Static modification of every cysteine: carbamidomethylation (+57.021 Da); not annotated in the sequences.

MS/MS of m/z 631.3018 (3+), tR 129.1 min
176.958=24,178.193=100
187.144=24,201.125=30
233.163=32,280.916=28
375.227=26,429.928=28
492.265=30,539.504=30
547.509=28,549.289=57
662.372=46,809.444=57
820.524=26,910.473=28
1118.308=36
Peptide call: FSDQEFEVTFLSSVEK
Certainty: 0.90
Mods: none
Theoretical neutral mass: 1890.8887 Da
Precursor mass error: -2.7 ppm
Matched intensity: 30%
Fragment assignments: 375.227 y3, 549.289 y5, 662.372 y6, 809.444 y7

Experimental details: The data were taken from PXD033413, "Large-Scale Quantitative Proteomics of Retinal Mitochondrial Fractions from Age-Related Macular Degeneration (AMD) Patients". The sample is from Homo sapiens. Label-free quantitative proteomics of organelle (mitochondria)-enriched fractions of retinal pigment epithelium from human donor eyes, comparing donors without AMD (Minnesota Grading System stage 1) with donors with early AMD (stage 2). The aim is to find dysregulation of the RPE mitochondrial proteome during the transition from healthy aging to early AMD. The sample: material: retinal pigment epithelium, organelle-enriched fraction; clinical group: early AMD (Minnesota Grading System stage 2). Protease for the digest: trypsin. The mass spectrometer was Orbitrap Fusion Lumos.